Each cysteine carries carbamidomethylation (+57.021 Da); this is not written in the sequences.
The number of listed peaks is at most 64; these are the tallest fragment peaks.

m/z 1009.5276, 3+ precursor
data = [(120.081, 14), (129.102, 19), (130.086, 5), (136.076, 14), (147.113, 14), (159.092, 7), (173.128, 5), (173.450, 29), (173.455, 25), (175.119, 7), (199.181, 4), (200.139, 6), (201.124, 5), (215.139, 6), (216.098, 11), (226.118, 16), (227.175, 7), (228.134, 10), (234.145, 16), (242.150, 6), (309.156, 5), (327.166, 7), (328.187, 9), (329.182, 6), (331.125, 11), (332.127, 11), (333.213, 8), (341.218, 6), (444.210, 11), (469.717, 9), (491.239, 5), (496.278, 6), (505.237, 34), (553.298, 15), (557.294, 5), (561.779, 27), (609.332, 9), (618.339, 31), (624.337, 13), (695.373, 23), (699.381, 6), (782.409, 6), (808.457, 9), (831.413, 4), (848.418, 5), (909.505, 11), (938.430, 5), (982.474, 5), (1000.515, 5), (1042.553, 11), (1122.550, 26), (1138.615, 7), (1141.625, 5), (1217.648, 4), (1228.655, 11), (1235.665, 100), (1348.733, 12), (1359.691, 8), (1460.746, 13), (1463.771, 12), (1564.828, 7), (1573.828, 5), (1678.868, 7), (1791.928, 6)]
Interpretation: M(ox)IKESFEGALLLNTDLPQTTLAAGYVSK
Probability correct: 0.99
Molecular formula: C135H220N32O44S; Theoretical neutral mass: 3025.5682 Da; Precursor mass error: -2.4 ppm; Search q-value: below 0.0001; Source protein: Outer membrane porin (SMUL_0627, A0AA86ALN7); Species: Sulfurospirillum multivorans; Neutral mass: 3025.561 Da
Peak annotations: {"y1": 147.11, "y2": 234.15, "y3": 333.21, "y4": 496.28, "y5": 553.30, "y6": 624.34, "y7": 695.37, "y8": 808.46, "y9": 909.51, "y11": 1138.62, "y12": 1235.67, "y12 2+": 618.34, "y14": 1463.77, "y15": 1564.83, "b8": 938.43, "b8 2+": 469.72, "b9 2+": 505.24, "b10": 1122.55, "b10 2+": 561.78, "b14 2+": 782.41, "b16": 1791.93, "y1-H2O": 129.10, "y1-NH3": 130.09, "y12-H2O 2+": 609.33, "b15-NH3 2+": 831.41, "b18-NH3 2+": 1000.52, "int. LL-CO": 199.18, "int. LN-CO": 200.14, "int. TL": 215.14, "int. NT": 216.10, "int. PQ": 226.12, "int. LL": 227.18, "int. LN": 228.13, "int. GAL": 242.15, "int. PQT-H2O": 309.16, "int. PQT": 327.17, "int. LNT": 329.18, "int. NTD": 331.13, "int. LLN": 341.22, "int. LNTD": 444.21, "imm F": 120.08, "imm Y": 136.08}

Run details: The study's record names Sulfurospirillum multivorans and Sulfurospirillum cavolei NBRC 109482. The sample: material: cells; extract: crude extract, short SDS gel cleanup. Proteolysis was carried out with trypsin. The measurements used Orbitrap Fusion as the mass spectrometer and HCD for fragmentation.